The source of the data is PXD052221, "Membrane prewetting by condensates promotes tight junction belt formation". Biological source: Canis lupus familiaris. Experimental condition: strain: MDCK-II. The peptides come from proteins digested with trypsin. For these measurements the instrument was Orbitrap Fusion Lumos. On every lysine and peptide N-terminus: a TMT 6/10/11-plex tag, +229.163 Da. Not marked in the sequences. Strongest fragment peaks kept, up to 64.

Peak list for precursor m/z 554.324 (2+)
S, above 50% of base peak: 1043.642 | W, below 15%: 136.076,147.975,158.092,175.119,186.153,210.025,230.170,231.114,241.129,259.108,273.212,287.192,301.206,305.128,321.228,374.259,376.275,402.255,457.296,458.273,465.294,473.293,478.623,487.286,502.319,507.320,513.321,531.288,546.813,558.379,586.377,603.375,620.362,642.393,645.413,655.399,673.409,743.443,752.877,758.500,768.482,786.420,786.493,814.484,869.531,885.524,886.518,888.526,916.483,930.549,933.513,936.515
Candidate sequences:
  ATAISLM[Oxidation]R	0.99
Modifications: oxidation on M7 | Chemical formula: C44[13C]4H87N12[15N]O14S | Theoretical neutral mass: 1106.6321 Da | Matched intensity: 29% | Backbone bonds with an ion: 7 of 7 | Species: Canis lupus | Observed mass: 1106.633 Da
Annotation:
y1-NH3 158.092
y1 175.119
intact tag 230.170
a1 273.212
b1 301.206
y2-NH3 305.128
a2 374.259
b2 402.255
y4-CH4SO 458.273
b3 473.293
a4 558.379
b4 586.377
y6-CH4SO 642.393
a5 645.413
b5-H2O 655.399
b5 673.409
y7-CH4SO 743.443
a6 758.500
b6-H2O 768.482
b6 786.493
b7-CH4SO 869.531